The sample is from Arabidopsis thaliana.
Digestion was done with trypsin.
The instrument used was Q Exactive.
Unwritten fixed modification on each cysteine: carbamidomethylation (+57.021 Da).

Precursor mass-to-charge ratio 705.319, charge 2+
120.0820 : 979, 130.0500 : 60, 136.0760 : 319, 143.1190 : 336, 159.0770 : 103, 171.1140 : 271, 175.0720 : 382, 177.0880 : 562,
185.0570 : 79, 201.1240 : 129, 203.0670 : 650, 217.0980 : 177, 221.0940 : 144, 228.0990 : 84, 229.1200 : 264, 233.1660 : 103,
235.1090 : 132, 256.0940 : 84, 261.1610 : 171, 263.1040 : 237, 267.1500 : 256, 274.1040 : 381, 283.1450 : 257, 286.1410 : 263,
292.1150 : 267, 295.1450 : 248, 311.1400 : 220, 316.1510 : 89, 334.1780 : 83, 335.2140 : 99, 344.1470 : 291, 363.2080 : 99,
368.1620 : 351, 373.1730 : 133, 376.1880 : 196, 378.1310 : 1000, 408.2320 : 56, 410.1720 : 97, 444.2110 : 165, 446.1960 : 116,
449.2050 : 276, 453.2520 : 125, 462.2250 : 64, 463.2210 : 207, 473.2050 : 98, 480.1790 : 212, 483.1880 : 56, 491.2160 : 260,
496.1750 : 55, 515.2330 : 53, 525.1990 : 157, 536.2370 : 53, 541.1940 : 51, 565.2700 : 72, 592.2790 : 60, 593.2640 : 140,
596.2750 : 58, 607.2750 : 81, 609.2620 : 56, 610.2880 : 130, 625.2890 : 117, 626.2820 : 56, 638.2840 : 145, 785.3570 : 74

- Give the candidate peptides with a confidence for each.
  {"FDDLFFYGIDSA": "almost certain"}

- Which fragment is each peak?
  y2 at 177.0880; y3 at 292.1150; y5 at 462.2250; y6 at 625.2890; b2 at 263.1040; b3 at 378.1310; b4 at 491.2160; b5 at 638.2840; b6 at 785.3570; y2-H2O at 159.0770; y3-H2O at 274.1040; y5-H2O at 444.2110; y6-H2O at 607.2750; b4-H2O at 473.2050; a2 at 235.1090; a4 at 463.2210; a5 at 610.2880; internal GID at 286.1410; internal IDS at 316.1510; internal YGI at 334.1780; internal DDL at 344.1470; internal FYG at 368.1620; internal GIDS at 373.1730; internal DLF at 376.1880; internal LFF at 408.2320; internal YGID at 449.2050; internal FFYG at 515.2330; Imm-F at 120.0820; Imm-Y at 136.0760

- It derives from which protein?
  Thiohydroximate-O-sulfate sulfur/sulfate-lyase (nitrile-forming) NSP1 (NSP1, Q9SDM9), residues 459 to 470; the same sequence is also encoded elsewhere (other genes: 5).

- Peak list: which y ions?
  y2, y3, y5 and y6.

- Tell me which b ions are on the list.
  b2, b3, b4, b5 and b6.